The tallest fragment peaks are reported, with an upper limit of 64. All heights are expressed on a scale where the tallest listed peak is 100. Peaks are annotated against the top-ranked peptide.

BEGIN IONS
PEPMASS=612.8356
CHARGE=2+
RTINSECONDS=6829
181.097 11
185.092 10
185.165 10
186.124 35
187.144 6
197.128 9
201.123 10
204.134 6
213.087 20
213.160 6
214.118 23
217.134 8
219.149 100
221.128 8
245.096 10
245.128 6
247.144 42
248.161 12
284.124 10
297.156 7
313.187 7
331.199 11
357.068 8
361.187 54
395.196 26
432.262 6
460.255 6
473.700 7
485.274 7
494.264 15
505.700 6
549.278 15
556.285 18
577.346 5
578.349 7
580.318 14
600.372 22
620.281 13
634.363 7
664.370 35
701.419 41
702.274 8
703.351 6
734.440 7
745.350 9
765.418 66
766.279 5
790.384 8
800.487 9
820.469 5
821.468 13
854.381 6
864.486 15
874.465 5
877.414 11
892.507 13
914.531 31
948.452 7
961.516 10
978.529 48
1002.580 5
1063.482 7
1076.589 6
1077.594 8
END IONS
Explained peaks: 248.161 y2 +TK, 395.196 y3 +M(ox), 494.264 y4 +V, 664.370 y6 +GL, 765.418 y7 +T, 864.486 y8 +V, 978.529 y9 +N, 1077.594 y10 +V, 247.144 b2 +FV, 361.187 b3 +N, 460.255 b4 +V, 331.199 y3-CH4SO, 600.372 y6-CH4SO, 701.419 y7-CH4SO, 800.487 y8-CH4SO, 914.531 y9-CH4SO, 219.149 a2, 432.262 a4, 185.165 internal LV-CO, 186.124 internal VN-CO, 201.123 internal VT, 213.160 internal LV, 214.118 internal VN, 313.187 internal VNV
Leading candidate: FVNVTGLVM(ox)TK
Match confidence: high, 99%
Alternative assignments: -
Modifications: oxidation on M9
Molecular formula: C55H93N13O16S
Monoisotopic mass: 1223.6584 Da
Precursor error: -1.4 ppm
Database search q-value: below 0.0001
From protein: Signal recognition particle receptor FtsY (ftsY, Q8KFX0)
Organism: Chlorobaculum tepidum
Measured neutral mass: 1223.657 Da
Order not fixed by the main ion series: G6-L7, T10-K11

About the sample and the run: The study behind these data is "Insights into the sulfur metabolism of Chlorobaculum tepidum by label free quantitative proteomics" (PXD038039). The biological source of the sample is Chlorobaculum tepidum TLS. The sample: material: whole cell lysate; time: 40 hours post incubation. Cleaved with trypsin. Fragmented by HCD.